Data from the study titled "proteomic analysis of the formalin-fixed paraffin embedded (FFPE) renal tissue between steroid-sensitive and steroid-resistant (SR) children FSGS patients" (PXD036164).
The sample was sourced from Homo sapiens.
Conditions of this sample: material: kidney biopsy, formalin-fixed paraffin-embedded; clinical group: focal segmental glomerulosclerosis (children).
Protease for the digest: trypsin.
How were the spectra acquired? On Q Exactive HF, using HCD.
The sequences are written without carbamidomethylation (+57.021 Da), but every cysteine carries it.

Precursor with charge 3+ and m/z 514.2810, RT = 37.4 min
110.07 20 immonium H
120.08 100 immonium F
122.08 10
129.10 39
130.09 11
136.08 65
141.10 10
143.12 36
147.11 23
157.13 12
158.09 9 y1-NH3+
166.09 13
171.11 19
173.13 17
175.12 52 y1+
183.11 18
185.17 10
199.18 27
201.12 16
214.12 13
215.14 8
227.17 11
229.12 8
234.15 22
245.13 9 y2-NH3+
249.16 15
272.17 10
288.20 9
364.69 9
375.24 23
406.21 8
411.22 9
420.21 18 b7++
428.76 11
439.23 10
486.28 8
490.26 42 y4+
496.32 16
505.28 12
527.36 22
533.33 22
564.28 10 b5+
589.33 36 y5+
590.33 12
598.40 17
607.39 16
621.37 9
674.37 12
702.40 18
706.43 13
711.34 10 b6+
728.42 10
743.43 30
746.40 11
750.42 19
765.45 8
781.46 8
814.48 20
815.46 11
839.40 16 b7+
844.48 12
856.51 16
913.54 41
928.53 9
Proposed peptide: PSLHEFQLVDLSR [99%]
Modified residues: none | Molecular formula: C69H109N19O21 | Calculated monoisotopic mass: 1539.8045 Da | Precursor error: +10.8 ppm | Share of listed intensity explained: 27% | Bond coverage: 6 of 12 | Species: Homo sapiens | Neutral mass: 1539.821 Da